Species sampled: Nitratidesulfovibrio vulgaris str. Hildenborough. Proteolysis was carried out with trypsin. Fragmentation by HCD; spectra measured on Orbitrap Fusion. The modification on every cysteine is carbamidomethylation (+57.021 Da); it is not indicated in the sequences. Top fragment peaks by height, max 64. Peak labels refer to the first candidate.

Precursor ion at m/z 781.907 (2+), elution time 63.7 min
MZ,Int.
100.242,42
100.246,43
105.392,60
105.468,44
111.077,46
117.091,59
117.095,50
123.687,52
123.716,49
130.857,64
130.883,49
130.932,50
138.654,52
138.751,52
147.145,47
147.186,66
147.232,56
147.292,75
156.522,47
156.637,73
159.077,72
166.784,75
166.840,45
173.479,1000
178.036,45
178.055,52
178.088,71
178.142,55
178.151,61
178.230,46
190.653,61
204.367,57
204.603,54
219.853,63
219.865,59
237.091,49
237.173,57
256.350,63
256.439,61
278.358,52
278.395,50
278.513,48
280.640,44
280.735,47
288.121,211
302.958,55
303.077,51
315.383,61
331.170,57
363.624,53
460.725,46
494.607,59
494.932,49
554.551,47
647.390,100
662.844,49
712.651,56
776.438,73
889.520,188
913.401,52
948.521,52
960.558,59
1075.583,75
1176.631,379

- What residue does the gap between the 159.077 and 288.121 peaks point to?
  The residue matching the gap of 129.044 is glutamate (E), residue mass 129.043.

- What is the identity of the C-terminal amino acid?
  Arginine [R].

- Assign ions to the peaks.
  647.390 (y5) | 776.438 (y6) | 889.520 (y7) | 960.558 (y8) | 1075.583 (y9) | 1176.631 (y10) | 159.077 (b2) | 288.121 (b3)

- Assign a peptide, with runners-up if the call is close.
  SAEVTDAIEPVLYR
How sure: firm, 99%
Alternatives: none found

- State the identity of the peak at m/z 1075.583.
  m/z 1075.583 = y9; the last 9 residues (DAIEPVLYR), charge 1+.